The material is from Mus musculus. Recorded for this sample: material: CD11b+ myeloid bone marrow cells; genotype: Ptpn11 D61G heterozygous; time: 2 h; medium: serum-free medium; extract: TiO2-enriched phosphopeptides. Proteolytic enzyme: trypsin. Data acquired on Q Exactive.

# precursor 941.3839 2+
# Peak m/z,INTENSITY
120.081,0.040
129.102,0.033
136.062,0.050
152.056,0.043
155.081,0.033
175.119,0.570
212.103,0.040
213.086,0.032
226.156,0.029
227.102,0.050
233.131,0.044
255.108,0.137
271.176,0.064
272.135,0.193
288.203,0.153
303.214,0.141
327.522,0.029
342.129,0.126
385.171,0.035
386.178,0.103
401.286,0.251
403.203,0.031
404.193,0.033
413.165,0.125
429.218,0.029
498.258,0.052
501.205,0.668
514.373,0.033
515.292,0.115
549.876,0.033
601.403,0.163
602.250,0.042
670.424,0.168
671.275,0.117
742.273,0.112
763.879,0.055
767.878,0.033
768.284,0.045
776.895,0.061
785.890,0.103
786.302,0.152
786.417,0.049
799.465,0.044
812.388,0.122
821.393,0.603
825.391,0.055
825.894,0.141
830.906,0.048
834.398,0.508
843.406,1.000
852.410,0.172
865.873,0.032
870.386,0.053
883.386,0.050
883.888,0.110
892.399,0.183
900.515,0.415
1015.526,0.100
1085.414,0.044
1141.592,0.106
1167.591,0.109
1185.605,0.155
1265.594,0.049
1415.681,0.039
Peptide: DRGGDTS(+79.97)DTES(+79.97)SIIIR, 0.90
Precursor mass error: -1.2 ppm
Protein: Nuclear autoantigen Sp-100 (Sp100, O35892)
Location: 308-323
Stretches of unproven order: D1-R2, S7-S11
Interpreted peaks: y1 = 175.119, y2 = 288.203, y3 = 401.286, y4 = 514.373, y5 = 601.403, b2 = 272.135, b4 = 386.178, b5 = 501.205, b6 = 602.250, y2-NH3 = 271.176, y6-H3PO4 = 670.424, y7-H3PO4 = 799.465, y8-H3PO4 = 900.515, b2-NH3 = 255.108, b7-H3PO4 = 671.275, b8-H3PO4 = 786.302, p-H3PO4^2 = 892.399